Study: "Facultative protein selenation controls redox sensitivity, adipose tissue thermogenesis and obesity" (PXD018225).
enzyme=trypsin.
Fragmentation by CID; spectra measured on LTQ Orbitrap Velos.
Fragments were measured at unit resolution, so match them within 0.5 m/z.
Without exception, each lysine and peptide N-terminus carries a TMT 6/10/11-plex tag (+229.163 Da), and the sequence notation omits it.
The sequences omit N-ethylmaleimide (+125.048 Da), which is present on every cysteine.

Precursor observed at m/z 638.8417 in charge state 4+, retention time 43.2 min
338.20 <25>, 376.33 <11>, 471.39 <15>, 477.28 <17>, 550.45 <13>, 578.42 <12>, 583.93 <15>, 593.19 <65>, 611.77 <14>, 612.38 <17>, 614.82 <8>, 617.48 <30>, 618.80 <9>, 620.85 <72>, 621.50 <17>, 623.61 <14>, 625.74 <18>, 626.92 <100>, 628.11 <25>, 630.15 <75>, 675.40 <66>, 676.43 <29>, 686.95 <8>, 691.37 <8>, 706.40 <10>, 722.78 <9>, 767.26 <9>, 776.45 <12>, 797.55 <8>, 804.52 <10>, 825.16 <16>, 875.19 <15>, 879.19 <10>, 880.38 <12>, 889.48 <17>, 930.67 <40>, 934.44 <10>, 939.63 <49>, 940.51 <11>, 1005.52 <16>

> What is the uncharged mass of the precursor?
Computed: 2551.338 Da. Method: (m/z − 1.00728) × 4.

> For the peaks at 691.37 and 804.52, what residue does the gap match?
Delta = 113.15; match: leucine or isoleucine (L/I) (residue mass 113.08).

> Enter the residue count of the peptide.
17 residues.

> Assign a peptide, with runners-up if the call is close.
SINFLHQVCHDQTPTTK
Confidence: 0.99

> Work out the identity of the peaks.
  338.20 y4++
  376.33 y1
  471.39 b6++
  477.28 y2
  550.45 b11+++
  578.42 y3
  583.93 y12+++
  593.19 b12+++
  621.50 y13+++
  626.92 b13+++
  675.40 y4
  676.43 y4 isotope
  691.37 b4
  767.26 b10++
  776.45 y5
  804.52 b5
  825.16 b11++
  875.19 y12++
  939.63 b13++

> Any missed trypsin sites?
No missed cleavages.

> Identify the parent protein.
Gamma-tubulin complex component 3 (Tubgcp3, P58854), residues 487 to 503 (shared; other genes: 1).

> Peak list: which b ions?
b4, b5, b6, b10, b11, b12 and b13.